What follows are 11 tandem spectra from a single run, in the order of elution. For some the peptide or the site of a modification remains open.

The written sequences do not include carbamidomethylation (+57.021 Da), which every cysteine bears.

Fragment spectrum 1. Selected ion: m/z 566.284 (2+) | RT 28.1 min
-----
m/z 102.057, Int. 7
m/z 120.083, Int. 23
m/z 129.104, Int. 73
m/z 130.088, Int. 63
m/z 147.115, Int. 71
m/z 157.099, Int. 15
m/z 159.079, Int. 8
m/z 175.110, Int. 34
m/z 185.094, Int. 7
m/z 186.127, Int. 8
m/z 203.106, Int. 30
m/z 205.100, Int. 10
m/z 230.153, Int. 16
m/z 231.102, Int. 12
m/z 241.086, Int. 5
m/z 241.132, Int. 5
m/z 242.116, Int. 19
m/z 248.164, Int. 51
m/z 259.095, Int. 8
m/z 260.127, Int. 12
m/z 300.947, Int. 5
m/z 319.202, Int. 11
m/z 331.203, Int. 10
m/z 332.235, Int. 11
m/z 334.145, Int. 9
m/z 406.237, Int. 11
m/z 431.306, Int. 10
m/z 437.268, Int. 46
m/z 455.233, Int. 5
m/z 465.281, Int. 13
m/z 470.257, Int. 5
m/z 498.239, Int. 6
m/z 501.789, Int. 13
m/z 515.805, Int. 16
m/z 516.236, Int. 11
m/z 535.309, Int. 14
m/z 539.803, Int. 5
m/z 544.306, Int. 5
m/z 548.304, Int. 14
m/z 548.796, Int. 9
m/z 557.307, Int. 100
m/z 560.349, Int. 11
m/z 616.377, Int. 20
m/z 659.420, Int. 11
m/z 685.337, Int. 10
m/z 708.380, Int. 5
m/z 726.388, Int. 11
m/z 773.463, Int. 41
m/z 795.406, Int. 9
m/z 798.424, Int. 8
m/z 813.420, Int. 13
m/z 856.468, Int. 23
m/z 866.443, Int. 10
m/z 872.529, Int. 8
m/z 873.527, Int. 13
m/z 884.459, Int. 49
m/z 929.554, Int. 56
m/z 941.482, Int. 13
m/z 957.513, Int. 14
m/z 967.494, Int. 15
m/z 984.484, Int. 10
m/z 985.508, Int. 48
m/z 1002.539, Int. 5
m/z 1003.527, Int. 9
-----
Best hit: FGEIDNAHTK (98%)
Calculated mass: 1130.5356 Da | Bond coverage: 6 of 9 | Neutral mass: 1130.553 Da
What each peak is: 102.057 (immonium E) | 120.083 (immonium F) | 129.104 (y1-H2O) | 130.088 (y1-NH3) | 147.115 (y1) | 205.100 (b2) | 230.153 (y2-H2O) | 248.164 (y2) | 334.145 (b3) | 455.233 (y8-H2O^2) | 685.337 (y6) | 798.424 (y7) | 984.484 (y9)
Probably co-isolated: TTGVNVEVGKK (2+), giving 203.106 (b2) | 260.127 (b3) | 332.235 (y3) | 431.306 (y4) | 560.349 (y5) | 659.420 (y6) | 773.463 (y7) | 872.529 (y8) | 929.554 (y9)

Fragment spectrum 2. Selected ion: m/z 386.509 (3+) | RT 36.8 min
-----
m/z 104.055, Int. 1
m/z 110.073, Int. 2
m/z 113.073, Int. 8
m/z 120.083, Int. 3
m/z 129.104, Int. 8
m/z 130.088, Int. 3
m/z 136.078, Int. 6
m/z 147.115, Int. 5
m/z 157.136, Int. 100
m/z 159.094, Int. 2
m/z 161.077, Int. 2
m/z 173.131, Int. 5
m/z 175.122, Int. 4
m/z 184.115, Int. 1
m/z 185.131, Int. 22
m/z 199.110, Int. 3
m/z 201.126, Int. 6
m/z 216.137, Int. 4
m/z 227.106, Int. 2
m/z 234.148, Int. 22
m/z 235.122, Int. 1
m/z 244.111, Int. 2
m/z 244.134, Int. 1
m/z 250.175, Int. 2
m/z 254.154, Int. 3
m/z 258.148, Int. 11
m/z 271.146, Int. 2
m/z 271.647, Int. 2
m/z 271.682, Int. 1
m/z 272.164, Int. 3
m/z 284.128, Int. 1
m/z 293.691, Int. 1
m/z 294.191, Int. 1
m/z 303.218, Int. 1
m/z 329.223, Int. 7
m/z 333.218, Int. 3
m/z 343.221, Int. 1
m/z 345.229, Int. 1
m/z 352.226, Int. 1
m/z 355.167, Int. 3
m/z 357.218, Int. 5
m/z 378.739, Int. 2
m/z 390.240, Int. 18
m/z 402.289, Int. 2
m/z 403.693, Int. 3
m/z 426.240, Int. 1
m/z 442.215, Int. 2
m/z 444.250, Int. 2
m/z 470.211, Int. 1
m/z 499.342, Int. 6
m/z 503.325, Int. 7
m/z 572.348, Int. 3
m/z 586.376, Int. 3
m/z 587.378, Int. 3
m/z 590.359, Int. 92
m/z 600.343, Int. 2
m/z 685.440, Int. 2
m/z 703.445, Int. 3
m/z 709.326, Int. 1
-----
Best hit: GMYPHYMMK (90%)
Calculated mass: 1156.4868 Da | Bond coverage: 3 of 8 | Neutral mass: 1156.505 Da
What each peak is: 104.055 (immonium M) | 110.073 (immonium H) | 130.088 (y1-NH3) | 136.078 (immonium Y) | 147.115 (y1) | 161.077 (a2) | 355.167 (y5^2) | 403.693 (y6^2) | 709.326 (y5)

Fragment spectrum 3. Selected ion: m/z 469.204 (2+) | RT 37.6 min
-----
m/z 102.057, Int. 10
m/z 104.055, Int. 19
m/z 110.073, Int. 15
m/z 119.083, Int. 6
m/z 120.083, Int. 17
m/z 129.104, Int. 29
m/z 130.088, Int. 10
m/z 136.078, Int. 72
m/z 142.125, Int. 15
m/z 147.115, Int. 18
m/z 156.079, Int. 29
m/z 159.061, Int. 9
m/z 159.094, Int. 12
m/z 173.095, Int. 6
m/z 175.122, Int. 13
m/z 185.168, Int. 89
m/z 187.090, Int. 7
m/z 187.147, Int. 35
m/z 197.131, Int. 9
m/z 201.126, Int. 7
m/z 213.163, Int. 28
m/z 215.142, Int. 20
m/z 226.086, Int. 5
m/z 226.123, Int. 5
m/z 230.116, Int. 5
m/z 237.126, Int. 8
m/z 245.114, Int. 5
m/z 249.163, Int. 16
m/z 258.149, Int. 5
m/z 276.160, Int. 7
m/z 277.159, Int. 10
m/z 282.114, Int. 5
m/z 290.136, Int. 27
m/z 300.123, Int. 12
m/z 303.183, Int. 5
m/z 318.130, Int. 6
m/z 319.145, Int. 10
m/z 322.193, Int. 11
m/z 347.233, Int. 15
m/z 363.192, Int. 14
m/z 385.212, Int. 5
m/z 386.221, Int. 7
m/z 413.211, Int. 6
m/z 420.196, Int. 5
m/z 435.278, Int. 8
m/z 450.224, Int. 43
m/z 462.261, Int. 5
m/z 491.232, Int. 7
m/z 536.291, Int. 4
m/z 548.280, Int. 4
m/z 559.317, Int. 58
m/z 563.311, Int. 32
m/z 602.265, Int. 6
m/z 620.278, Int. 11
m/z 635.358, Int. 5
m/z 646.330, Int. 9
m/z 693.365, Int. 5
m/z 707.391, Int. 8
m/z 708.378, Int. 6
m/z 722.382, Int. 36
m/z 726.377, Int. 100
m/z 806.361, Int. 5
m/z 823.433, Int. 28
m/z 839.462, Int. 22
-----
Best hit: MWEATYH (99%)
Calculated mass: 936.3800 Da | Bond coverage: 6 of 6 | Neutral mass: 936.393 Da
What each peak is: 102.057 (immonium E) | 104.055 (immonium M) | 110.073 (immonium H) | 136.078 (immonium Y) | 156.079 (y1) | 159.094 (immonium W) | 290.136 (a2) | 300.123 (b2-H2O) | 318.130 (b2) | 319.145 (y2) | 420.196 (y3) | 491.232 (y4) | 602.265 (y5-H2O) | 620.278 (y5) | 806.361 (y6)
Probably co-isolated: VLYLSSEK (2+), giving 147.115 (y1) | 213.163 (b2) | 276.160 (y2) | 363.192 (y3) | 450.224 (y4) | 563.311 (y5) | 726.377 (y6) | 839.462 (y7)

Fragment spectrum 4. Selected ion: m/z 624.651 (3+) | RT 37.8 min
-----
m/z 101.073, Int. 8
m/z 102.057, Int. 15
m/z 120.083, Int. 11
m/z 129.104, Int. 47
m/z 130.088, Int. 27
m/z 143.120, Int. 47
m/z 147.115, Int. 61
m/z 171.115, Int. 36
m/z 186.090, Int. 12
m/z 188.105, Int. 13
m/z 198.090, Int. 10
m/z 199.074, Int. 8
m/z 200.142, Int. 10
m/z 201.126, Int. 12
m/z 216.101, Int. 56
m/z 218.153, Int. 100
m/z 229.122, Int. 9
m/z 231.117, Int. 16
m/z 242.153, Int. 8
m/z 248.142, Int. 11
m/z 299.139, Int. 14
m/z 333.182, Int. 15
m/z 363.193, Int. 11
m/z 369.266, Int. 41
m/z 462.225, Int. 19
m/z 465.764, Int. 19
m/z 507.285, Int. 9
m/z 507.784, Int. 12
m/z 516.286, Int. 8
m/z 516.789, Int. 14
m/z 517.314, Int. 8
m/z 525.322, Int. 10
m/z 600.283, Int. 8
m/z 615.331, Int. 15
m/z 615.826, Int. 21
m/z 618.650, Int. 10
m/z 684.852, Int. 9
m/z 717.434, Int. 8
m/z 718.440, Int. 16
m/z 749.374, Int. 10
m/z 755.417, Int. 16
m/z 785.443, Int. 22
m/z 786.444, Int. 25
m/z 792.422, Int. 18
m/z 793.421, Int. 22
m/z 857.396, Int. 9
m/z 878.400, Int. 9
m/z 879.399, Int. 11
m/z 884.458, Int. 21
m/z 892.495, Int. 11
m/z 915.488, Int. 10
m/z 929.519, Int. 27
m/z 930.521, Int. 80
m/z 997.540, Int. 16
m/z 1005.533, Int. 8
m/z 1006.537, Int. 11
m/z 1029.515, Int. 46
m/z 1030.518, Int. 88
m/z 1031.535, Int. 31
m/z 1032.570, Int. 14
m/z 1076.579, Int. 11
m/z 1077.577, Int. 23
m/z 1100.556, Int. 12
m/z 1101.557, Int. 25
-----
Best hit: QFVENEQLETEHQLK (99%)
Calculated mass: 1870.9061 Da | Bond coverage: 7 of 14 | Neutral mass: 1870.931 Da
What each peak is: 101.073 (a1) | 102.057 (immonium E) | 120.083 (immonium F) | 129.104 (y1-H2O) | 130.088 (y1-NH3) | 147.115 (y1) | 248.142 (a2) | 525.322 (y4) | 600.283 (b5-H2O) | 618.650 (prec-H2O^3) | 684.852 (y11^2) | 749.374 (y12^2) | 755.417 (y6) | 857.396 (b7-H2O) | 884.458 (y7) | 997.540 (y8)
Probably co-isolated: RVLPGFDEDAK (2+), giving 218.153 (y2) | 333.182 (y3) | 369.266 (b3) | 462.225 (y4) | 785.443 (b7) | 878.400 (y8) | 1029.515 (b9) | 1100.556 (b10)

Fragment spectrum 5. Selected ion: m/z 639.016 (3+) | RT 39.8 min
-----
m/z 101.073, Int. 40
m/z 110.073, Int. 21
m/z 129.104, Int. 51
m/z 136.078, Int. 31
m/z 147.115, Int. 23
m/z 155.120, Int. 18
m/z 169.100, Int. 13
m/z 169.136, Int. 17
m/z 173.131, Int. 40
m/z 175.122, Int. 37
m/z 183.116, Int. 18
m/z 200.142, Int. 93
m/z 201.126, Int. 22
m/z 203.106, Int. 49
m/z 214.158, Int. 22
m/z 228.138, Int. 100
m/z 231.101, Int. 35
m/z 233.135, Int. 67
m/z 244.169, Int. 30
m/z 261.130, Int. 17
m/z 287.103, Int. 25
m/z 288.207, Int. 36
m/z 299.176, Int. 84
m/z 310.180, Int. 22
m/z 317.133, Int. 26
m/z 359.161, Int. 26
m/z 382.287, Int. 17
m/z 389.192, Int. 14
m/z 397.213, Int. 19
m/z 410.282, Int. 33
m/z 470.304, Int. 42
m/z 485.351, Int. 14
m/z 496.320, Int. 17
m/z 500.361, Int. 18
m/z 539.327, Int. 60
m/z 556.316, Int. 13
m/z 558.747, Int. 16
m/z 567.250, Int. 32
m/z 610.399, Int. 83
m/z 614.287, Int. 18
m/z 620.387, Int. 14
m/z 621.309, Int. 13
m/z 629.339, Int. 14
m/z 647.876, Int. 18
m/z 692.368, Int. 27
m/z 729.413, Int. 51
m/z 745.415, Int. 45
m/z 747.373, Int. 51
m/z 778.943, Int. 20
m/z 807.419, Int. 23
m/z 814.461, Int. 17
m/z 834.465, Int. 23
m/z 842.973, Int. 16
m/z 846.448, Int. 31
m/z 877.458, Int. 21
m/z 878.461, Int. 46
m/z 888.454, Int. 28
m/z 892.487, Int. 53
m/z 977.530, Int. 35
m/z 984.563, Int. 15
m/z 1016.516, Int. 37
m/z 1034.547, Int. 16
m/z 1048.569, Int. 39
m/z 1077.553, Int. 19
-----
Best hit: TEQVYINTWHGTPLKK (90%)
Calculated mass: 1913.9999 Da | Bond coverage: 6 of 15 | Neutral mass: 1914.026 Da
What each peak is: 101.073 (immonium Q) | 110.073 (immonium H) | 129.104 (y1-H2O) | 136.078 (immonium Y) | 147.115 (y1) | 203.106 (a2) | 231.101 (b2) | 359.161 (b3) | 485.351 (y4) | 647.876 (y11^2) | 729.413 (y12^2) | 778.943 (y13^2) | 834.465 (y14-NH3^2) | 842.973 (y14^2)

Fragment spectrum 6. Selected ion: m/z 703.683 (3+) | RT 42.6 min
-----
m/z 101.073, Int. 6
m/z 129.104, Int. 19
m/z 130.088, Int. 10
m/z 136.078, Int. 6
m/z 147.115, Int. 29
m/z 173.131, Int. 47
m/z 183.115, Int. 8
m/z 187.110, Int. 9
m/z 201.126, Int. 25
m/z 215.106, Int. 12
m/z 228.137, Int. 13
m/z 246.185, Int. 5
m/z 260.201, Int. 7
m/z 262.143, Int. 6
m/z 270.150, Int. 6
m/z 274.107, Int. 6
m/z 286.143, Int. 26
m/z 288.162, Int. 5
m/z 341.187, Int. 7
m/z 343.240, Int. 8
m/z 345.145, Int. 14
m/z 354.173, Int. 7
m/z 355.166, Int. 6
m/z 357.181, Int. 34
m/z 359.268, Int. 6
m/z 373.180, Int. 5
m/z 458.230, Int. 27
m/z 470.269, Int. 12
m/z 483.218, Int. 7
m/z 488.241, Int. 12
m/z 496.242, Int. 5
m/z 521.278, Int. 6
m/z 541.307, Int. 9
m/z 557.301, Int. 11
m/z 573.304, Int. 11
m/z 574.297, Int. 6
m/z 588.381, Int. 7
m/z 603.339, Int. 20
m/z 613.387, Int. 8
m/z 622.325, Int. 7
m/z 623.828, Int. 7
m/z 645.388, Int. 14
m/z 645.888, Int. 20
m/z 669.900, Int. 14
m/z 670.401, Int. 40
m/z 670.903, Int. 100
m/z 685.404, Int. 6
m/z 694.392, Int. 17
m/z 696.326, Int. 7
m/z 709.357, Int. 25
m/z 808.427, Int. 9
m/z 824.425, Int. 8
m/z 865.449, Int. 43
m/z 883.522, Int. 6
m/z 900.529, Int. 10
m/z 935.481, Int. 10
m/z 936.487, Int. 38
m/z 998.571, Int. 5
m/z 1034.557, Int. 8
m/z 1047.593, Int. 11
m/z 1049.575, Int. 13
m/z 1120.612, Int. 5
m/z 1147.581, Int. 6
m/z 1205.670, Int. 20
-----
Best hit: LNEEDYVVGM(ox)EVVKPEDK (90%)
Calculated mass: 2107.9984 Da | Bond coverage: 7 of 17 | Neutral mass: 2108.027 Da
What each peak is: 129.104 (y1-H2O) | 130.088 (y1-NH3) | 136.078 (immonium Y) | 147.115 (y1) | 228.137 (b2) | 262.143 (y2) | 357.181 (b3) | 373.180 (y3-H2O) | 488.241 (y4) | 574.297 (y10^2) | 623.828 (y11^2) | 1147.581 (y10)
Probably co-isolated: DVAALAGVSTSTASR (2+), giving 215.106 (b2) | 286.143 (b3) | 470.269 (b5) | 521.278 (y5) | 541.307 (b6) | 622.325 (y6) | 709.357 (y7) | 808.427 (y8) | 865.449 (y9) | 936.487 (y10) | 1049.575 (y11) | 1120.612 (y12)

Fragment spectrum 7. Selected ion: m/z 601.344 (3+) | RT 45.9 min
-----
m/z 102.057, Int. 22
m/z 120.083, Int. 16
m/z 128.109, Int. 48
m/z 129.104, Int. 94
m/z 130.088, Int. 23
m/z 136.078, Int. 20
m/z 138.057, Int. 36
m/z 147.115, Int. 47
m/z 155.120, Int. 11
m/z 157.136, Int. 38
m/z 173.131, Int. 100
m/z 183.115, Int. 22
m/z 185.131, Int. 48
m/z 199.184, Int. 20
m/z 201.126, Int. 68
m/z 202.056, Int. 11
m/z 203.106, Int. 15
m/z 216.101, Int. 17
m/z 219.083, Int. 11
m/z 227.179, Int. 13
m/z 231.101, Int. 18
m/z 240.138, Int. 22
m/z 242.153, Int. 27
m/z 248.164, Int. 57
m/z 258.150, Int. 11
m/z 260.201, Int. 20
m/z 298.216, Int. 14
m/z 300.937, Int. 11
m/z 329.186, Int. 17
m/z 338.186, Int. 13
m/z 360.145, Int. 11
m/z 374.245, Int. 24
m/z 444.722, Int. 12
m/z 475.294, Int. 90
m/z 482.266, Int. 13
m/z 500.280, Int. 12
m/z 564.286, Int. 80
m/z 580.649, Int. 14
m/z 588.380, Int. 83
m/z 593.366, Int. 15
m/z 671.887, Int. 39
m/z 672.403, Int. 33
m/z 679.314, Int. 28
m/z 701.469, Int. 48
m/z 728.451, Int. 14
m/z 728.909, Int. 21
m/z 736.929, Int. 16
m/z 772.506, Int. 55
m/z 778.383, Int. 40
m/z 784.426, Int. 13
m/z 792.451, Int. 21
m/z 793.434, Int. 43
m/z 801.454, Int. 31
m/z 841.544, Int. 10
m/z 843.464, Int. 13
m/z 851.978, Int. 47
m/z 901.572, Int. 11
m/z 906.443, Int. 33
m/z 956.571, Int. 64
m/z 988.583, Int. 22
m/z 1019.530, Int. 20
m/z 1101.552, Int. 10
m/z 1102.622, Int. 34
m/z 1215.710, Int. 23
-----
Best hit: VTEEKLNSEALITNLK (99%)
Calculated mass: 1800.9833 Da | Bond coverage: 14 of 15 | Neutral mass: 1801.010 Da
What each peak is: 102.057 (immonium E) | 129.104 (y1-H2O) | 130.088 (y1-NH3) | 147.115 (y1) | 157.136 (int AL-CO) | 173.131 (a2) | 183.115 (b2-H2O) | 185.131 (int AL) | 199.184 (int LI-CO) | 201.126 (b2) | 203.106 (int TE-CO) | 216.101 (int TN) | 227.179 (int LI) | 231.101 (int TE) | 240.138 (int EK-H2O) | 258.150 (int EK) | 260.201 (y2) | 298.216 (int ALI) | 329.186 (int ITN) | 360.145 (int TEE) | 374.245 (y3) | 475.294 (y4) | 500.280 (int EEKL) | 588.380 (y5) | 672.403 (y12^2) | 701.469 (y6) | 736.929 (y13^2) | 772.506 (y7) | 792.451 (y14-H2O^2) | 801.454 (y14^2) | 843.464 (y15-NH3^2) | 851.978 (y15^2) | 988.583 (y9) | 1101.552 (b10) | 1102.622 (y10) | 1215.710 (y11)

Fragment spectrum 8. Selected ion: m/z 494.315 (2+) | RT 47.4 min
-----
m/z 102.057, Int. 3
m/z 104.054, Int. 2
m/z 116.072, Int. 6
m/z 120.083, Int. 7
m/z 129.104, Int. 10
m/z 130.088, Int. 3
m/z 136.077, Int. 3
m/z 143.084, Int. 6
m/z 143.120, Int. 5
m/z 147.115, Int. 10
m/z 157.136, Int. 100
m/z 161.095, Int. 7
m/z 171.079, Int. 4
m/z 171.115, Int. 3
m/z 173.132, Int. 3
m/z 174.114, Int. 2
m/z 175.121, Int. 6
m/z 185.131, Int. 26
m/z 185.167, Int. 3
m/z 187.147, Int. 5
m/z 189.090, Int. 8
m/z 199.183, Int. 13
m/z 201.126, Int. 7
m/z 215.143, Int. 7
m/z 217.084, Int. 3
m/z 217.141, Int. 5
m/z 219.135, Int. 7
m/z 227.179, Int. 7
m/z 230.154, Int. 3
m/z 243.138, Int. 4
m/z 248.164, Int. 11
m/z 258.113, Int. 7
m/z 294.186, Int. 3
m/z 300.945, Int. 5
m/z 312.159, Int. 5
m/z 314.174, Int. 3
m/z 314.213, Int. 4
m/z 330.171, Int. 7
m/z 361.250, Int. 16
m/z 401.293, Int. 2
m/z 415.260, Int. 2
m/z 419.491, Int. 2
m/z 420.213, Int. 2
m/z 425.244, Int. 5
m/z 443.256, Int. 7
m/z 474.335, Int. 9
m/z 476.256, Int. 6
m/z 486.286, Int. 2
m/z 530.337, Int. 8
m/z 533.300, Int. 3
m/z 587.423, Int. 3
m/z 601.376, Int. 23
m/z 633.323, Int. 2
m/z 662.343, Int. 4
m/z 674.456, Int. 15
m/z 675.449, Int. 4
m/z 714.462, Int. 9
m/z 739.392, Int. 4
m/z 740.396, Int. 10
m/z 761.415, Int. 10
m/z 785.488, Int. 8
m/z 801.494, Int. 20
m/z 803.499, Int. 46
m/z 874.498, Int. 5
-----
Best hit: AIESIILTK (99%)
Calculated mass: 986.6012 Da | Bond coverage: 7 of 8 | Neutral mass: 986.615 Da
What each peak is: 102.057 (immonium E) | 129.104 (y1-H2O) | 130.088 (y1-NH3) | 147.115 (y1) | 157.136 (a2) | 173.132 (int SI-CO) | 185.131 (b2) | 187.147 (int LT-CO) | 199.183 (int II-CO) | 201.126 (int SI) | 215.143 (int LT) | 217.084 (int ES) | 227.179 (int II) | 230.154 (y2-H2O) | 243.138 (int IE) | 248.164 (y2) | 312.159 (int IES-H2O) | 314.174 (b3) | 314.213 (int SII) | 330.171 (int IES) | 361.250 (y3) | 443.256 (int IESI) | 474.335 (y4) | 587.423 (y5) | 674.456 (y6) | 785.488 (y7-H2O) | 803.499 (y7)
Probably co-isolated: STSLAEIIR (2+), giving 175.121 (y1) | 189.090 (b2) | 401.293 (y3) | 530.337 (y4) | 601.376 (y5) | 714.462 (y6) | 801.494 (y7)

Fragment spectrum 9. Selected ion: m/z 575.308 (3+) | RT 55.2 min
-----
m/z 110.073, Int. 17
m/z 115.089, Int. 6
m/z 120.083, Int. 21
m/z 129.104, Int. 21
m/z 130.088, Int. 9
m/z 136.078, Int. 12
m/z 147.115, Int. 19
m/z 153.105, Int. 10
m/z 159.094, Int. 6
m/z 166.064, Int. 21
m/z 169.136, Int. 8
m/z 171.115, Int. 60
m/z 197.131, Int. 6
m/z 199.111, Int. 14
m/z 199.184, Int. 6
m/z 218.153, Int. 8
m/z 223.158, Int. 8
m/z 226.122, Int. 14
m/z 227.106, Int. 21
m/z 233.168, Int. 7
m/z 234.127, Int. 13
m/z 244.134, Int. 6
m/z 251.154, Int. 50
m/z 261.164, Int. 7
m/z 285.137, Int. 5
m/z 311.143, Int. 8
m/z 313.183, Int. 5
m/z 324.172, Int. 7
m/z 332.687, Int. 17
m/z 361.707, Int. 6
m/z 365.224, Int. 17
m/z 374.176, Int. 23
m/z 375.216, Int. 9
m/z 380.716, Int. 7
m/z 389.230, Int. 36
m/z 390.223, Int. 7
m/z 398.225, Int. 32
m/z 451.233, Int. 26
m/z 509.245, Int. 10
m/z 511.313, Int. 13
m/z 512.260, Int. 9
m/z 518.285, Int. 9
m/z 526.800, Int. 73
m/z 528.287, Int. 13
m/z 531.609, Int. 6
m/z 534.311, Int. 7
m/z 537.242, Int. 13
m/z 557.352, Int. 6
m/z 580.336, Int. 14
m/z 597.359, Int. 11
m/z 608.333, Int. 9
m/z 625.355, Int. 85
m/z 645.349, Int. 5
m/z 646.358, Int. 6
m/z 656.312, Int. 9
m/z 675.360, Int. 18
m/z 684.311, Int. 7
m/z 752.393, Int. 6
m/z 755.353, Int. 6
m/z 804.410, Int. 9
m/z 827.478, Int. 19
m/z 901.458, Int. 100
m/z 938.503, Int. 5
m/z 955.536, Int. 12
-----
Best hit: IHFLNPTPEFYFAK (99%)
Calculated mass: 1722.8770 Da | Bond coverage: 12 of 13 | Neutral mass: 1722.902 Da
What each peak is: 110.073 (immonium H) | 120.083 (immonium F) | 129.104 (y1-H2O) | 130.088 (y1-NH3) | 136.078 (immonium Y) | 147.115 (y1) | 171.115 (int PT-CO) | 199.111 (int PT) | 218.153 (y2) | 223.158 (a2) | 227.106 (int PE) | 233.168 (int FL-CO) | 251.154 (b2) | 261.164 (int FL) | 285.137 (int HF) | 311.143 (int FY) | 313.183 (b5^2) | 361.707 (b6^2) | 365.224 (y3) | 374.176 (int PEF) | 398.225 (b3) | 451.233 (y7^2) | 511.313 (b4) | 528.287 (y4) | 537.242 (int PEFY) | 597.359 (a5) | 608.333 (b5-NH3) | 625.355 (b5) | 675.360 (y5) | 684.311 (int PEFYF) | 755.353 (int PEFYFA) | 804.410 (y6) | 901.458 (y7)

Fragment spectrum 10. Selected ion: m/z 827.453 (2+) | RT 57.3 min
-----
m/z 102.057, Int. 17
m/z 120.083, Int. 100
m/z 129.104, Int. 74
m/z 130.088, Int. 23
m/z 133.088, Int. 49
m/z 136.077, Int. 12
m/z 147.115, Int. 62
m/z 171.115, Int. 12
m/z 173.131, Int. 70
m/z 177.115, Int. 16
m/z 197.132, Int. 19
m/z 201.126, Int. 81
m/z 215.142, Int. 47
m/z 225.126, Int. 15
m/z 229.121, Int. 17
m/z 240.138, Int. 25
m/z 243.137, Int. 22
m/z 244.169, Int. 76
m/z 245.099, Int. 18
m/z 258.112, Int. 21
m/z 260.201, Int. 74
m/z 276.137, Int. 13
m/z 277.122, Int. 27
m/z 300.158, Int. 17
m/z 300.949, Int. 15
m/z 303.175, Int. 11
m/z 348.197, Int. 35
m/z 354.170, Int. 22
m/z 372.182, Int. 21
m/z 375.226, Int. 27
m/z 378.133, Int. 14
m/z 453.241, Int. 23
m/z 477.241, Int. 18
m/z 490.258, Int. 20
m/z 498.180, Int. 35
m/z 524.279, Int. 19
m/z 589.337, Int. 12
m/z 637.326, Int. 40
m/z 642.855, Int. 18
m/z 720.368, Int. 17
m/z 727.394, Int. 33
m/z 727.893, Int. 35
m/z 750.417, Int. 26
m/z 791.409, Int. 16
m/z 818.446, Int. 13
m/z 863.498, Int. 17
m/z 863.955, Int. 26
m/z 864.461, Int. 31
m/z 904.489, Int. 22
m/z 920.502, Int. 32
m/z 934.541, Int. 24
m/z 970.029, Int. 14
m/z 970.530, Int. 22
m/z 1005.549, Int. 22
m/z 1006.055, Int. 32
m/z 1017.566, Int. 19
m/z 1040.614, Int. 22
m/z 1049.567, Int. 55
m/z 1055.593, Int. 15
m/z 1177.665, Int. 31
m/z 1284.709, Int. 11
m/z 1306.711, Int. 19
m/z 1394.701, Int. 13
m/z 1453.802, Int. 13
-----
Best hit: SLFEKDALIFDDLK (99%)
Calculated mass: 1652.8661 Da | Bond coverage: 12 of 13 | Neutral mass: 1652.891 Da
What each peak is: 102.057 (immonium E) | 120.083 (immonium F) | 129.104 (y1-H2O) | 130.088 (y1-NH3) | 147.115 (y1) | 173.131 (a2) | 201.126 (b2) | 229.121 (int DL) | 260.201 (y2) | 277.122 (int FE) | 300.158 (int DAL) | 348.197 (b3) | 375.226 (y3) | 378.133 (int FDD) | 477.241 (b4) | 490.258 (y4) | 589.337 (y10^2) | 637.326 (y5) | 720.368 (b6) | 727.394 (y12^2) | 727.893 (y12^2 isotope) | 750.417 (y6) | 791.409 (b7) | 818.446 (prec-H2O^2) | 863.498 (y7) | 904.489 (b8) | 934.541 (y8) | 1017.566 (b9) | 1049.567 (y9) | 1177.665 (y10) | 1306.711 (y11) | 1394.701 (b12)

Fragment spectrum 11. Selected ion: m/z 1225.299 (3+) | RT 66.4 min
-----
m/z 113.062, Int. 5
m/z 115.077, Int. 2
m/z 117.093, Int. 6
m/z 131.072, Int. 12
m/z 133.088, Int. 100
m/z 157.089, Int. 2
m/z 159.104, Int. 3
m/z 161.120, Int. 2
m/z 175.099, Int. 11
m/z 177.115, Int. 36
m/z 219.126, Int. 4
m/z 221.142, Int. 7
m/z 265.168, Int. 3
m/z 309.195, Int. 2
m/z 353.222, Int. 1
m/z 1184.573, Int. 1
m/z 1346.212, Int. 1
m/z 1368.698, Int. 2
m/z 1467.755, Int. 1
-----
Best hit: YPLEGYLFPATYTFPVGDKPTVQQIAEEMIQK (60%); alternatively another sequence or form (40%)
Neutral mass: 3672.875 Da
What each peak is: 1346.212 (y24^2) | 1467.755 (y26-NH3^2)

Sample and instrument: Sample details: material: bacterial cells; medium: meat simulation medium; time: exponential growth phase. Protease for the digest: trypsin. Fragmentation was carried out by HCD, with Q Exactive HF-X as the instrument.